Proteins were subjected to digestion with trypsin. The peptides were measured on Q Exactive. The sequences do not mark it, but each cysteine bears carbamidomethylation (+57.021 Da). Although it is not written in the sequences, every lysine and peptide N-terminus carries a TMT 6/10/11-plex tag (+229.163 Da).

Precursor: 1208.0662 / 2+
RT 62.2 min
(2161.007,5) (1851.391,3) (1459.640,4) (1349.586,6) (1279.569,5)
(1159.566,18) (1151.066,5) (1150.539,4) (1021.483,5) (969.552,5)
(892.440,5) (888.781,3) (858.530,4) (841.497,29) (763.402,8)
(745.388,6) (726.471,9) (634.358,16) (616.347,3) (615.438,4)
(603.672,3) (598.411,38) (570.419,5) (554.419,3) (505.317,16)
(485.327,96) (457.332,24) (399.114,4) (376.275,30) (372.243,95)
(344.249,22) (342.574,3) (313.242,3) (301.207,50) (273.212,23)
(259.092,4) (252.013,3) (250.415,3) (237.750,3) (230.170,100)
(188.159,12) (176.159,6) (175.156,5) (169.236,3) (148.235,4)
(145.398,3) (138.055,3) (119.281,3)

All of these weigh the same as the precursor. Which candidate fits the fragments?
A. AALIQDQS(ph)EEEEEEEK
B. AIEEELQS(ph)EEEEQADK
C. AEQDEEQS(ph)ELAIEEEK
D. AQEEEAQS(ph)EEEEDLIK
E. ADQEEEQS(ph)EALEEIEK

Final answer: A, AALIQDQS(ph)EEEEEEEK.

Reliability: 0.99
Peak assignments: 376.28 (y1); 505.32 (y2); 634.36 (y3); 763.40 (y4); 892.44 (y5); 1021.48 (y6); 1279.57 (y8); 301.21 (b1); 372.24 (b2); 485.33 (b3); 598.41 (b4); 726.47 (b5); 841.50 (b6); 969.55 (b7); 616.35 (y3-18); 745.39 (y4-18); 273.21 (a1); 344.25 (a2); 457.33 (a3); 570.42 (a4); 259.09 (int. EE); 230.17 (whole tag)